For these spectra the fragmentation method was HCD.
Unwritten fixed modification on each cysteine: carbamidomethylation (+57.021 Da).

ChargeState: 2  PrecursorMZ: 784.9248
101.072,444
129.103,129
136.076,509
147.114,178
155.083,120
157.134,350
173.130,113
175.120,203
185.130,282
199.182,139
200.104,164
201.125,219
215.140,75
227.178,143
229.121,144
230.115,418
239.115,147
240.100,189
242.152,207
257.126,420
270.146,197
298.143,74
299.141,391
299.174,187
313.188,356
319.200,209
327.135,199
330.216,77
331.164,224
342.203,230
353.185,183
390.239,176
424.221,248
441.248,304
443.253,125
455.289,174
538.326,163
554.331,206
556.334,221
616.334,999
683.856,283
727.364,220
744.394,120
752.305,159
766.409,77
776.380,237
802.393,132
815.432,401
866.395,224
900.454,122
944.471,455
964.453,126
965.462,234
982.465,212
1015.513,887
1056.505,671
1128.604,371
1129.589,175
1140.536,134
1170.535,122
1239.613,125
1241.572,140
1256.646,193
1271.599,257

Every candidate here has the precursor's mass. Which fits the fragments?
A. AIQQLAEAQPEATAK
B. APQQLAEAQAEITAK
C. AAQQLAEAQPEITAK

The answer is AIQQLAEAQPEATAK, option A.

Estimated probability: 99%
Matched peaks:
101.072: Imm-Q
129.103: y1-H2O
147.114: y1
157.134: a2
185.130: b2
200.104: internal AQ
201.125: y2-NH3
242.152: internal IQ
257.126: internal QQ
298.143: internal PEA
313.188: b3
319.200: y3
390.239: y4
424.221: b4-NH3
441.248: b4
554.331: b5
616.334: y6
683.856: y13-H2O^2
727.364: y7-NH3
744.394: y7
815.432: y8
944.471: y9
1015.513: y10
1128.604: y11
1256.646: y12